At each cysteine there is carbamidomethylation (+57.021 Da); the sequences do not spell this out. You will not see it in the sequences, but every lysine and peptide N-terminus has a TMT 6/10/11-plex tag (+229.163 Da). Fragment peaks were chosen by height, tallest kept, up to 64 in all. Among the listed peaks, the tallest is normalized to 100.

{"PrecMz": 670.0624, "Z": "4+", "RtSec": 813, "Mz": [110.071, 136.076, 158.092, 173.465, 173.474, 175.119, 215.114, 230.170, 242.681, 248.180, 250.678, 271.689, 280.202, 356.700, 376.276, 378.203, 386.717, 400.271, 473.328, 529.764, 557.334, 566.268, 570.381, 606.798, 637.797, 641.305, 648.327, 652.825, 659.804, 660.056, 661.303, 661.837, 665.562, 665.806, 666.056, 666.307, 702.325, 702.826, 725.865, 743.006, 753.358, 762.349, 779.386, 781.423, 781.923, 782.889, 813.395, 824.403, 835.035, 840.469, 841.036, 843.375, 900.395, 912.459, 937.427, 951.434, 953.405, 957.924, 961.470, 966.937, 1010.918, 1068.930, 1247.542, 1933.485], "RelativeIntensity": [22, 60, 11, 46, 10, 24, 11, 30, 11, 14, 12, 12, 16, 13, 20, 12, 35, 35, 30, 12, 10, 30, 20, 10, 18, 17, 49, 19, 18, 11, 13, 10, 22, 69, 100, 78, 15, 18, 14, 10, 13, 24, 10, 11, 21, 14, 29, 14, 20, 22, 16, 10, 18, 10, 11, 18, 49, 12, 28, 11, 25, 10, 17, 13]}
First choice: RRDDEEEDRPSYGGGYGGGYGR (90%)
Mods: only the fixed ones
Elemental formula: C108[13C]4H166N35[15N]O41
Precursor error: +3.3 ppm
Share of listed intensity explained: 49%
Cleavages seen: 9 of 21
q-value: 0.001
Taxon: Chaetomium thermophilum
Observed mass: 2676.220 Da
Order not fixed by the main ion series: R1-R2, E5-D8, P10-Y12, G14-Y16, G17-G21
Explained peaks: 175.119 y1 | 566.268 y6 | 843.375 y9 | 900.395 y10 | 1247.542 y13 | 702.325 y14++ | 953.405 y18++ | 1010.918 y19++ | 271.689 b2++ | 386.717 b4++ | 637.797 b8++ | 835.035 b21+++ | 158.092 y1-NH3 | 215.114 y2-NH3 | 378.203 b4-NH3++ | 937.427 b14-H2O++ | 665.562 prec-H2O++++ | 665.806 prec-NH3++++ | 136.076 immonium Y | 230.170 whole tag | 666.056 prec-NH3++++ iso1 | 666.307 prec-NH3++++ iso2 | 702.826 y14++ iso1

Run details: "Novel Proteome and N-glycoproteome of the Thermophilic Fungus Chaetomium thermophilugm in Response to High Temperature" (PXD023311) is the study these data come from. The sample derives from Thermochaetoides thermophila. Experimental condition: strain: CGMCC 3.17990; material: mycelium; medium: CCM medium; time: 3 days growth; temperature: 30, 50 and 55 °C mixed in one TMT set; fraction: 4. The proteins were cleaved with trypsin. Spectra from Q Exactive Plus, fragmentation method HCD.